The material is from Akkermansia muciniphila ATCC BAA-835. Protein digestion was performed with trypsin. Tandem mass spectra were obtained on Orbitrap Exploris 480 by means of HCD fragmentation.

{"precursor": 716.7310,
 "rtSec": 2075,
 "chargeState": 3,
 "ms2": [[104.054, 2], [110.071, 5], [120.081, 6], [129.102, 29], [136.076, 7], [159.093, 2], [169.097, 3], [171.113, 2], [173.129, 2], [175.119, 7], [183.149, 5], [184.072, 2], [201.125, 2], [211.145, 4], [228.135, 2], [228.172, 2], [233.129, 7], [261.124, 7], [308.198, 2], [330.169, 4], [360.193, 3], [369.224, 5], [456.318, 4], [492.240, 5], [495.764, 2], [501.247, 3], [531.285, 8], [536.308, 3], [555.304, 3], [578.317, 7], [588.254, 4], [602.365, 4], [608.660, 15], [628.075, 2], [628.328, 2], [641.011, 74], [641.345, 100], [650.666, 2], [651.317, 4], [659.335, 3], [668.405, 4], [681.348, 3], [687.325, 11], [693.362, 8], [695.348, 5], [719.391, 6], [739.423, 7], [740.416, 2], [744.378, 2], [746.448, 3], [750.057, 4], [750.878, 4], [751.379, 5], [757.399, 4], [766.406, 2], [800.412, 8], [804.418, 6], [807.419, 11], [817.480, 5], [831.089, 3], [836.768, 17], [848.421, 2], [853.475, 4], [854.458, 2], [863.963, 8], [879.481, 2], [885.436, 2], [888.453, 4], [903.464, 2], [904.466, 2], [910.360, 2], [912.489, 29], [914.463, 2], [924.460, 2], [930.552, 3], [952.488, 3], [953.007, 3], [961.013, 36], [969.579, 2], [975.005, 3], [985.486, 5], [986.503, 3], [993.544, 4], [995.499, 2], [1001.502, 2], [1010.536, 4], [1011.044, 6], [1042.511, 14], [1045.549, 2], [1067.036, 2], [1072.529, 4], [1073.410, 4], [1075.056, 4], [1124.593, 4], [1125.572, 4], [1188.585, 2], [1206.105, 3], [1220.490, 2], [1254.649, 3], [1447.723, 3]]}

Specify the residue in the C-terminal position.
Arginine, R.

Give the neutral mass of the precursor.
It comes to 2147.171 Da, via (m/z − 1.00728) × 3.

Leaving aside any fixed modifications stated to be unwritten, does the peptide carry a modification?
Modifications to report: none.

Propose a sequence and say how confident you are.
KVPPIIDTESRFLNTYVR (99%)

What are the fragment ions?
immonium F (120.08), immonium Y (136.08), y1 (175.12), b2-NH3 (211.15), b2 (228.17), b3-NH3 (308.20), int(IDT) (330.17), int(PPIID) (536.31), y9++ (578.32), y15+++ (608.66), y16+++ (641.01), y16+++ isotope (641.35), y11++ (693.36), b13-NH3++ (740.42), b7-NH3 (746.45), y12++ (750.88), y12++ isotope (751.38), y13++ (807.42), y14++ (863.96), y7 (912.49), y16-NH3++ (952.49), y16++ (961.01), b9 (993.54), y17++ (1010.54), y17++ isotope (1011.04)
Probable co-eluting peptide: KITIPDPNNIGPMTTWPPR (3+), giving y3 (369.22), b4 (456.32), y4 (555.30), y6 (757.40), y9 (1042.51)